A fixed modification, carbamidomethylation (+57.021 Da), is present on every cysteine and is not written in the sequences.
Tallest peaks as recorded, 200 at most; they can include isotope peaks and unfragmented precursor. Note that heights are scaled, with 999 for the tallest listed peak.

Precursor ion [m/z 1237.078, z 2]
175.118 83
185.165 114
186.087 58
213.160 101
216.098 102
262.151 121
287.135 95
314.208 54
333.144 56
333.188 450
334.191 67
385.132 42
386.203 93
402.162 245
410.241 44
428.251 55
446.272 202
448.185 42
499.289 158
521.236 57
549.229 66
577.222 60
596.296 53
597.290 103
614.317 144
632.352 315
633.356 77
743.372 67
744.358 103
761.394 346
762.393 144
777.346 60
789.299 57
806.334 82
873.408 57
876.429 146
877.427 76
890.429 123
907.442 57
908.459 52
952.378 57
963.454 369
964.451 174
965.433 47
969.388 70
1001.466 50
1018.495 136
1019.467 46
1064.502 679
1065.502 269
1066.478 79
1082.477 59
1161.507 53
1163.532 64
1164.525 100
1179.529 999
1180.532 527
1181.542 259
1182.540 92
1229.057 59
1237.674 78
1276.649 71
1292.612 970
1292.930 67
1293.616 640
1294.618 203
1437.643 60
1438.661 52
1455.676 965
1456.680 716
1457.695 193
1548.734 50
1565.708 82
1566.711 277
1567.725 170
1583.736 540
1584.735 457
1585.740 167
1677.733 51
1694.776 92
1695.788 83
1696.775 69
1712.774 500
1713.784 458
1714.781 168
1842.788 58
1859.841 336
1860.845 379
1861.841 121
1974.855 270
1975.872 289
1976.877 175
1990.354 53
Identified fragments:
175.12 y1
262.15 y2
333.19 y3
446.27 y4
632.35 y5
876.43 y7
963.45 y8
1064.50 y9
1179.53 y10
1292.61 y11
1455.68 y12
1583.74 y13
1859.84 y15
1974.86 y16
213.16 b2
314.21 b3
428.25 b4
499.29 b5
614.32 b6
890.43 b8
1018.50 b9
1712.77 b15
1161.51 y10-H2O
1565.71 y13-H2O
1566.71 y13-NH3
410.24 b4-H2O
596.30 b6-H2O
597.29 b6-NH3
743.37 b7-H2O
744.36 b7-NH3
873.41 b8-NH3
1001.47 b9-NH3
1163.53 b10-H2O
1164.53 b10-NH3
1694.78 b15-H2O
185.17 a2
186.09 int. NA
216.10 int. TN
287.14 int. TNA
386.20 int. VTNA
402.16 int. TNAD
448.19 int. NADF
334.19 y3 13C
633.36 y5 13C
877.43 y7 13C
964.45 y8 13C
1065.50 y9 13C
1180.53 y10 13C
1181.54 y10 13C2
1182.54 y10 13C3
1293.62 y11 13C
1294.62 y11 13C2
1456.68 y12 13C
1457.70 y12 13C2
1567.73 y13-NH3 13C
1584.74 y13 13C
1585.74 y13 13C2
1695.79 b15-H2O 13C
1713.78 b15 13C
1714.78 b15 13C2
1860.85 y15 13C
1861.84 y15 13C2
1975.87 y16 13C
1976.88 y16 13C2
Leading candidate: IVTNADFEQYLDTSDEWIASR
Estimated confidence: firm, 99%
Also possible: none close
PTMs: none | Formula: C109H161N27O39 | Theoretical neutral mass: 2472.1445 Da | Intensity explained: 88% | Source protein: Beta-ketoacyl-[acyl-carrier-protein] synthase III (fabH, A0A0D8FRN1) | Position in protein: 16-36 | Observed mass: 2472.141 Da | Stretches of unproven order: I1-V2, F7-E8

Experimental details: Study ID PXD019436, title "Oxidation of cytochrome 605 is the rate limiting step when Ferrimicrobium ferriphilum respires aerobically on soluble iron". In terms of species, the sample is from Ferrimicrobium acidiphilum DSM 19497. Recorded for this sample: strain: DSM 19497; material: cells. The enzyme used for digestion was trypsin. Mass spectrometer: Orbitrap Fusion. Fragmentation method: HCD.